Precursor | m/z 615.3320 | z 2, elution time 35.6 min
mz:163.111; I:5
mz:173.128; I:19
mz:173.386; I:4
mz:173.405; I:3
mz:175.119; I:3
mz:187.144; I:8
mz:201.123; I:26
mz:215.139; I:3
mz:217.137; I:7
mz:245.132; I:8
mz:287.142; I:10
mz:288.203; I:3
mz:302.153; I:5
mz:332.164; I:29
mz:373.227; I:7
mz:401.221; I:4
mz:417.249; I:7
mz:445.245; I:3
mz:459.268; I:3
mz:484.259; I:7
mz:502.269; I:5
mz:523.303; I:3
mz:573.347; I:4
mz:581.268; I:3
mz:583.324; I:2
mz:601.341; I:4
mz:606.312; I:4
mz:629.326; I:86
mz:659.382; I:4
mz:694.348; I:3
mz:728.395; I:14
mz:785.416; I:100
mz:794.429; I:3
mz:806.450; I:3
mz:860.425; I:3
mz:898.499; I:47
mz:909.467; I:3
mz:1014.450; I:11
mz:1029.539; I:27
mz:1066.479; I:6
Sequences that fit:
* SLMLGVPDELR: confident
Modifications: none
Elemental formula: C53H92N14O17S
Calculated monoisotopic mass: 1228.6486 Da
Error: +0.7 ppm
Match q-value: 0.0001
From protein: Thioredoxin reductase (trxB, A0A0D8FW26)
Position in protein: 126-136
Taxon: Ferrimicrobium acidiphilum
Observed mass: 1228.649 Da
Assigned peaks: 173.128 a2, 175.119 y1, 201.123 b2, 217.137 int LM-CO, 245.132 int LM, 288.203 y2, 302.153 int MLG, 332.164 b3, 401.221 int MLGV, 417.249 y3, 445.245 b4, 484.259 b5-H2O, 502.269 b5, 583.324 b6-H2O, 601.341 b6, 629.326 y5, 728.395 y6, 785.416 y7, 898.499 y8, 1029.539 y9

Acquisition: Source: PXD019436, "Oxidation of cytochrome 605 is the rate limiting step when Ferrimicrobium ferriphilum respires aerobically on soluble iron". The sample analysed here came from Ferrimicrobium acidiphilum DSM 19497. Conditions of this sample: run type: fraction series; strain: DSM 19497; material: cells; fraction: basic reverse phase fraction 10. enzyme=trypsin. Spectra were acquired by HCD fragmentation; the instrument was Orbitrap Fusion.